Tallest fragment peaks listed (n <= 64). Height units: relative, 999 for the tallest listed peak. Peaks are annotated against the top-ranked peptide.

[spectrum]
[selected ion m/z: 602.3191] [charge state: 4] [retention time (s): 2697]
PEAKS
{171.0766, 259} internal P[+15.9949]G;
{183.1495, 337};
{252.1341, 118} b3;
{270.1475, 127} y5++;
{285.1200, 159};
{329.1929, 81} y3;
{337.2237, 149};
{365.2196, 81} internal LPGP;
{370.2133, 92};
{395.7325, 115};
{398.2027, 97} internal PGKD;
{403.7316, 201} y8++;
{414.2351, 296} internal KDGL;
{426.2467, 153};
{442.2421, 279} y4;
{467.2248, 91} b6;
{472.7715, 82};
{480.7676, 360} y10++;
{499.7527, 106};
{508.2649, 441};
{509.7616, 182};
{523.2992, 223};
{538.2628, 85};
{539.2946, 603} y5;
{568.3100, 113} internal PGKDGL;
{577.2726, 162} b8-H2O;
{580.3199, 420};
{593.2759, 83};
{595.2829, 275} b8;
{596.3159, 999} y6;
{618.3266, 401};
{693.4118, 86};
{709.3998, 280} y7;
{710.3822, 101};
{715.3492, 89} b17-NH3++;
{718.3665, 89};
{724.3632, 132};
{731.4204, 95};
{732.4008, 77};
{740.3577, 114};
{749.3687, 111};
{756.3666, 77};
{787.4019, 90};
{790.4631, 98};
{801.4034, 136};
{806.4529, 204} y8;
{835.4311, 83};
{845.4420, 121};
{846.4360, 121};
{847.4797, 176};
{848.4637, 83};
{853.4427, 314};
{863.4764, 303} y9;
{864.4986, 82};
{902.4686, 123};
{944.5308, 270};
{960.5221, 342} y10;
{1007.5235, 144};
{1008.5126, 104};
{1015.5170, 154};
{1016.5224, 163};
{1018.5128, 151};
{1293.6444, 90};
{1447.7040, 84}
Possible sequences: {"GPPGSAGAPGKDGLNGLPGPIGPP[+15.9949]GPR": "doubtful, 35%"}
Neutral mass: 2405.247 Da

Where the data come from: Source organism: Homo sapiens. Sample details: material: dermis (de-epithelialized skin); extract: 4 M guanidine hydrochloride (integral ECM fraction). The enzyme used for digestion was trypsin. The spectra were recorded on Q Exactive.